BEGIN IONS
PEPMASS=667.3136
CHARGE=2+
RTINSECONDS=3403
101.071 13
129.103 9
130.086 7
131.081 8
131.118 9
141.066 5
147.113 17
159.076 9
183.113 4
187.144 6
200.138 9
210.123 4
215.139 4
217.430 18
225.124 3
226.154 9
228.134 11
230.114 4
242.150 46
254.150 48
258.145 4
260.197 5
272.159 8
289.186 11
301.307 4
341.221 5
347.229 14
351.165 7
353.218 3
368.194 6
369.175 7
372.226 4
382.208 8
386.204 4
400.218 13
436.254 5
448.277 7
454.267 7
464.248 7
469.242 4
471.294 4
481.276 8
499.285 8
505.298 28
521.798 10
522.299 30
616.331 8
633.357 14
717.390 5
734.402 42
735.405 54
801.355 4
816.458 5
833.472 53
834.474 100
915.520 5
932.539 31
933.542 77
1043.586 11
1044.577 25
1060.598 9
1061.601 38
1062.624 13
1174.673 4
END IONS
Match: GTINFLHADCDK
Chance of being right: 90%
Alternatives: none close
Modifications: none
Calculated monoisotopic mass: 1332.6132 Da
Precursor mass error: -0.4 ppm
Intensity explained: 14%
Neutral mass: 1332.613 Da
Residues the ladder does not order: G1-T2, L6-D11
Assignments: 147.113: y1; 801.355: y7; 159.076: b2; 272.159: b3; 386.204: b4; 129.103: y1-H2O; 130.086: y1-NH3; 141.066: b2-H2O; 254.150: b3-H2O; 368.194: b4-H2O; 369.175: b4-NH3; 131.081: a2
Looks chimeric with: GTIQVVTQGTSLK, 2+, precursor 666.38. Ions: 260.197: y2; 347.229: y3; 400.218: b4; 448.277: y4; 499.285: b5; 505.298: y5; 633.357: y6; 734.402: y7; 833.472: y8; 932.539: y9; 1060.598: y10

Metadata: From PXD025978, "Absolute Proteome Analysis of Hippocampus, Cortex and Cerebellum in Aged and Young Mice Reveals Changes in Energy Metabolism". The sample is from Mus musculus. Sample conditions: strain: C57BL/10J; extract: SDS lysate, MED FASP LysC and trypsin digest. Cleaved with trypsin. Instrument and fragmentation method: Q Exactive HF, HCD.